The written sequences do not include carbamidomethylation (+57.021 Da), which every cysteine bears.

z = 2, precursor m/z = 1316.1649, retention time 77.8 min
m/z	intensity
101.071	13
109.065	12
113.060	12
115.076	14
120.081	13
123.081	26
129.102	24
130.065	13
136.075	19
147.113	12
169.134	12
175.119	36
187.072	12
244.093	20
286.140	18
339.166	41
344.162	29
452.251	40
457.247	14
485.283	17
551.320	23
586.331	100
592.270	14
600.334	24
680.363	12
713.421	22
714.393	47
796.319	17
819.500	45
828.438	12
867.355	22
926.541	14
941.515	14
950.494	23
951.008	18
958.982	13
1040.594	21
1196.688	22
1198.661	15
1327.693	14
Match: SSSSACGSADVLEALGVVLDLGPEGIK
Assignment confidence: 0.90
Modified residues: only the fixed ones
Chemical formula: C111H187N29O42S
Monoisotopic mass: 2630.3109 Da
Bond coverage: 7 of 26
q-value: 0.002
Taxon: Arabidopsis thaliana
Labelled peaks: 147.113 y1; 600.334 y6; 713.421 y7; 828.438 y8; 941.515 y9; 1040.594 y10; 1196.688 y12; 129.102 y1-H2O; 244.093 b3-H2O

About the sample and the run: The sample originates from Arabidopsis thaliana. The enzyme used for digestion was trypsin. Spectra from Q Exactive HF-X, fragmentation method HCD.